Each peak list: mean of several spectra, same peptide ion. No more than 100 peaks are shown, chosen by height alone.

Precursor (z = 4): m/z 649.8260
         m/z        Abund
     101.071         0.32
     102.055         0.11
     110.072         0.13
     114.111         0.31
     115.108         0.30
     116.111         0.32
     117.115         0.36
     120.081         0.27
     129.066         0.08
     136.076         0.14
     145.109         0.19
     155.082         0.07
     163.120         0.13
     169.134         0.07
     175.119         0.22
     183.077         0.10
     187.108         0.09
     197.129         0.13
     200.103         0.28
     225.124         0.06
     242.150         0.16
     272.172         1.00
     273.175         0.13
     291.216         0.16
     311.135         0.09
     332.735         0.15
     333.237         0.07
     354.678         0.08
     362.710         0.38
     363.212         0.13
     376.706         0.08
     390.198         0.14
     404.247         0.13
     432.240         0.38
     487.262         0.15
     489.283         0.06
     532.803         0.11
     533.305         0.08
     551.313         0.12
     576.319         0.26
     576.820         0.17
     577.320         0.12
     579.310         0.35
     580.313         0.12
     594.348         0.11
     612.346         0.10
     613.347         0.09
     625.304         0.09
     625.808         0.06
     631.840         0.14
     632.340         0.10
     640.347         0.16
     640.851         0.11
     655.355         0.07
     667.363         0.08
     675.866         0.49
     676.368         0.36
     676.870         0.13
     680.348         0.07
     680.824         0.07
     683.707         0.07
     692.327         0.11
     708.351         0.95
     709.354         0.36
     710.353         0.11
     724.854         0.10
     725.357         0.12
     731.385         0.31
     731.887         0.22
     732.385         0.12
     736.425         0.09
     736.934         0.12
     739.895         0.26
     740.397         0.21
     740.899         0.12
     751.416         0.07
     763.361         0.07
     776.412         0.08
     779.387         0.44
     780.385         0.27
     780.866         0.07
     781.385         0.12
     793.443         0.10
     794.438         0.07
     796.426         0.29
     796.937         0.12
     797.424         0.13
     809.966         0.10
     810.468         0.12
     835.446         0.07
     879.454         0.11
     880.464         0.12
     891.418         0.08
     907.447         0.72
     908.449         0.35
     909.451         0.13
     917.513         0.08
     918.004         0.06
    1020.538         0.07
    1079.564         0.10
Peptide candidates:
1) [+144.1021]-VGMFEAQIQAQSSAIQAPRS[+79.9663]PR, 0.99
Chemical formula: C105[13C]3H179N33[15N]O36PS
Calculated monoisotopic mass: 2595.2751 Da
Intensity explained: 71%
Cleavages seen: 14 of 21
Order taken from the database: V1-M3, A10-Q11, S12-I15, P18-R19
Annotation: immonium Q (101.071); immonium E (102.055); tag reporter (114.111); tag reporter (115.108); tag reporter (116.111); tag reporter (117.115); immonium F (120.081); intact tag (145.109); y1 (175.119); internal AQ (200.103); internal QI (242.150); y2 (272.172); y2+i (273.175); a3 (404.247); b3 (432.240); y9-H3PO4^2 (489.283); y10-H3PO4^2 (532.803); y10-H3PO4^2+i (533.305); a4 (551.313); y11-H3PO4^2 (576.319); y11-H3PO4^2+i (576.820); y11-H3PO4^2+2i (577.320); b4 (579.310); b4+i (580.313); y5-H3PO4 (594.348); y11^2 (625.304); y11^2+i (625.808); y12-H3PO4^2 (640.347); y12-H3PO4^2+i (640.851); y13-H3PO4^2 (675.866); y13-H3PO4^2+i (676.368); y13-H3PO4^2+2i (676.870); a5 (680.348); y12-NH3^2 (680.824); y5 (692.327); b5 (708.351); b5+i (709.354); b5+2i (710.353); y13^2 (724.854); y13^2+i (725.357); y14-H3PO4^2 (739.895); y14-H3PO4^2+i (740.397); y14-H3PO4^2+2i (740.899); y6 (763.361); b6 (779.387); b6+i (780.385); b6+2i (781.385); y7-H3PO4 (793.443); y7-H3PO4+i (794.438); a7 (879.454); a7+i (880.464); y7 (891.418); b7 (907.447); b7+i (908.449); b7+2i (909.451); b8 (1020.538); b19^2 (1079.564)

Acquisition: The sample is from Mus musculus. How were the ions fragmented? By HCD.